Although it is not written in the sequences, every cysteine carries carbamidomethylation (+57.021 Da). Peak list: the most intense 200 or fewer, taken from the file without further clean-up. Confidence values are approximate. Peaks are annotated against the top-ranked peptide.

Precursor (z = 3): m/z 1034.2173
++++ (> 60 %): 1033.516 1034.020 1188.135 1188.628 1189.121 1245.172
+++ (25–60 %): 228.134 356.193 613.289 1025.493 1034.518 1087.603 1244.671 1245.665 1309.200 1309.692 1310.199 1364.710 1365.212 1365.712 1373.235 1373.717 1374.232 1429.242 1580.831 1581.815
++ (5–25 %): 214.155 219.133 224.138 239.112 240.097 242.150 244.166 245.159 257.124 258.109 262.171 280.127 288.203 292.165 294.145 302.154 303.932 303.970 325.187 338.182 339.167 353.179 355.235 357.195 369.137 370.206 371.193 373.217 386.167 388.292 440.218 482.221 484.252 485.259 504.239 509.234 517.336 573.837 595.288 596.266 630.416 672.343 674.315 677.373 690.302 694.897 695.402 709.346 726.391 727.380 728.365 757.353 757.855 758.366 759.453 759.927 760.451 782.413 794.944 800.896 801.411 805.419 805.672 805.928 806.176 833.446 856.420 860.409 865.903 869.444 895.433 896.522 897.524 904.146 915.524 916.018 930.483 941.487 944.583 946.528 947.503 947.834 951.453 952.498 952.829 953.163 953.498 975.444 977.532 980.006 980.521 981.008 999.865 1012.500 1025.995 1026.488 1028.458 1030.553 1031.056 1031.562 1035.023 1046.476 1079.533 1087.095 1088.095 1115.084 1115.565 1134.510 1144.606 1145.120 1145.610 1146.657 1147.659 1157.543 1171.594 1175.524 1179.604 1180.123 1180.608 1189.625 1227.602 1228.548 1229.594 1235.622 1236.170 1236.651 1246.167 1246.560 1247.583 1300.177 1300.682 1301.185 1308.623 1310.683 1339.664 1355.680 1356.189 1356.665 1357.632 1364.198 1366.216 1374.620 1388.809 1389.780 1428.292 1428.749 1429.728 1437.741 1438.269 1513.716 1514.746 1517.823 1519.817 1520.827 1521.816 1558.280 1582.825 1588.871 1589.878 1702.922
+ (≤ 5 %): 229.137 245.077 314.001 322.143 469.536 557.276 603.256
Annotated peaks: y3 +KIK (388.292), y4 +E (517.336), y5 +L (630.416), y6 +E (759.453), y7 +H (896.522), y9 +HI (1146.657), y9^2 (573.837), y12 +GGK (1388.809), y12^2 (694.897), y13 +E (1517.823), y14 +A (1588.871), y14^2 (794.944), y16^2 +QI (915.524), y18^2 +TE (1030.553), y19^2 +L (1087.095), y20^2 +D (1144.606), y21^2 +S (1188.135), y22^2 +I (1244.671), y23^2 +E (1309.200), y24^2 +Q (1373.235), b2 +NL (228.134), b3 +Q (356.193), b4 +Q (484.252), b5 +E (613.289), b6 +I (726.391), b21^2 (1171.594), y21-NH3^2 (1179.604), y22-NH3^2 (1236.170), y23-H2O^2 (1300.177), y24-H2O^2 (1364.198), y24-NH3^2 (1364.710), y25-NH3^2 (1428.749), b3-H2O (338.182), b3-NH3 (339.167), b5-H2O (595.288), b5-NH3 (596.266), b6-NH3 (709.346), b22-NH3^2 (1227.602), int LQ-CO (214.155), int QE-H2O (240.097), int LQ (242.150), int QQ (257.124), int QE (258.109), int QEI-H2O (353.179), int LQQ (370.206), int QEI (371.193), int QQE (386.167), int HELE (509.234), b2 isotope (229.137), b3 isotope (357.195), b4 isotope (485.259), y12^2 isotope (695.402), y7 isotope (897.524), y16^2 isotope (916.018), y18^2 isotope (1031.056), y18^2 2nd isotope (1031.562), y19^2 isotope (1087.603), y19^2 2nd isotope (1088.095), y9 isotope (1147.659), y21^2 isotope (1188.628), y21^2 2nd isotope (1189.121), y21^2 3rd isotope (1189.625), y22^2 isotope (1245.172), y22^2 2nd isotope (1245.665), y22^2 3rd isotope (1246.167), y23-H2O^2 isotope (1300.682), y23-H2O^2 2nd isotope (1301.185), y23^2 isotope (1309.692), y23^2 2nd isotope (1310.199), y24-NH3^2 isotope (1365.212), y24-NH3^2 2nd isotope (1365.712), y24-NH3^2 3rd isotope (1366.216), y25-NH3^2 isotope (1429.242), y14 isotope (1589.878)
Candidate: NLQQEISDLTEQIAEGGKHIHELEKIK
Chance of being right: 99%
Mods: none
Molecular formula: C134H222N38O46
Theoretical neutral mass: 3099.6200 Da
Intensity explained: 51%
Backbone bonds with an ion: 18 of 26
Precursor neutral mass: 3099.630 Da

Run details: The sample was prepared from Mus musculus. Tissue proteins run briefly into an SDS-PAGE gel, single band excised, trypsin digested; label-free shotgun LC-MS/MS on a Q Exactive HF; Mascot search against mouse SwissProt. The protease used was trypsin. Tandem mass spectra were obtained on Q Exactive HF by means of HCD fragmentation.